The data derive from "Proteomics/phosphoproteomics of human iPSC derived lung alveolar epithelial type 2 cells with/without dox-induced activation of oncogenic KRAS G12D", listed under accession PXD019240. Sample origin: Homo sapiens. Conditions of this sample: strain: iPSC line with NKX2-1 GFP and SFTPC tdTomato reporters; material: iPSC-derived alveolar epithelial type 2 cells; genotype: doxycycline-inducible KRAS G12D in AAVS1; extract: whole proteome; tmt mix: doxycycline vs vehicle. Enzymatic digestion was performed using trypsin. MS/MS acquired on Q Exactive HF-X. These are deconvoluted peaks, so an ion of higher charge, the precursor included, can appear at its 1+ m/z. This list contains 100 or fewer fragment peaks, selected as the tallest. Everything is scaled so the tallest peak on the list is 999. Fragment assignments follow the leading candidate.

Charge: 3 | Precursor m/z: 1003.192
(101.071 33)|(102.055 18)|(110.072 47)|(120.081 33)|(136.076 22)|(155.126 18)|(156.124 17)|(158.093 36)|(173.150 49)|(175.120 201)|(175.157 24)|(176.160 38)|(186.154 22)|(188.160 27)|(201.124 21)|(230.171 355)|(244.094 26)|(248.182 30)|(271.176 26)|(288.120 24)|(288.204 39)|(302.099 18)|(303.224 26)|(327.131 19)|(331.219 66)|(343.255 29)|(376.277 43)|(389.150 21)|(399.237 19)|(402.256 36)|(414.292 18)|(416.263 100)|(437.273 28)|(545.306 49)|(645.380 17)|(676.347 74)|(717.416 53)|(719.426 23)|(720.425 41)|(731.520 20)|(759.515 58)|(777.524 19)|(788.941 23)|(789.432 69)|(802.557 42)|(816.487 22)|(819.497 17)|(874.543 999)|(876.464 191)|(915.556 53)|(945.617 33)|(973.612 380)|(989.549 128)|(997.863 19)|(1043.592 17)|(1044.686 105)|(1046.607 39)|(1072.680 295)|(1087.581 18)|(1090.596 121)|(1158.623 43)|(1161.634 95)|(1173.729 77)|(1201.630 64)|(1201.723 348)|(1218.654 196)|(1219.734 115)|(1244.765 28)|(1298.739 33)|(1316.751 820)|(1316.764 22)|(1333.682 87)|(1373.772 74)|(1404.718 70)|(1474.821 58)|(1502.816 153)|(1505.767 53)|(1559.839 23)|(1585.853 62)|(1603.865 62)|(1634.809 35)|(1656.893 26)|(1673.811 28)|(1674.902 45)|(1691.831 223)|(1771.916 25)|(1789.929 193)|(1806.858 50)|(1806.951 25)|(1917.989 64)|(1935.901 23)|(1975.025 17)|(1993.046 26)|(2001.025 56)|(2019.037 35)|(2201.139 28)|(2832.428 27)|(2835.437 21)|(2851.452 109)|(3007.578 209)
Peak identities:
175.12 y1
288.20 y2
416.26 y3
545.31 y4
676.35 y5
789.43 y6
876.46 y7
989.55 y8
1090.60 y9
1218.65 y10
1333.68 y11
1404.72 y12
1505.77 y13
1634.81 y14
1691.83 y15
1806.86 y16
1935.90 y17
331.22 b1
402.26 b2
759.52 b3
874.54 b4
973.61 b5
1072.68 b6
1201.72 b7
1316.75 b8
1373.77 b9
1502.82 b10
1603.87 b11
1674.90 b12
1789.93 b13
1917.99 b14
2019.04 b15
158.09 y1-17
271.18 y2-17
399.24 y3-17
1201.63 y10-17
1673.81 y15-18
1298.74 b8-18
1585.85 b11-18
1656.89 b12-18
1771.92 b13-18
2001.03 b15-18
2201.14 b17-18
303.22 a1
731.52 a3
945.62 a5
1044.69 a6
1173.73 a7
1474.82 a10
3007.58 prec
201.12 LS internal
244.09 DQ internal
288.12 GET internal
302.10 EN[Deamidated]G internal
389.15 MEQ internal
101.07 immonium Q
102.06 immonium E
230.17 tag ion
Call: [TMT6plex]-TAK[TMT6plex]DVVEN[Deamidated]GETADQTLSLMEQLR (prob. 0.99)
Chemical formula: C121[13C]8H217N31[15N]2O46S
Theoretical neutral mass: 3006.5585 Da
Intensity explained: 83%
Bond coverage: 22 of 22
Organism: Homo sapiens
Order not fixed by the main ion series: none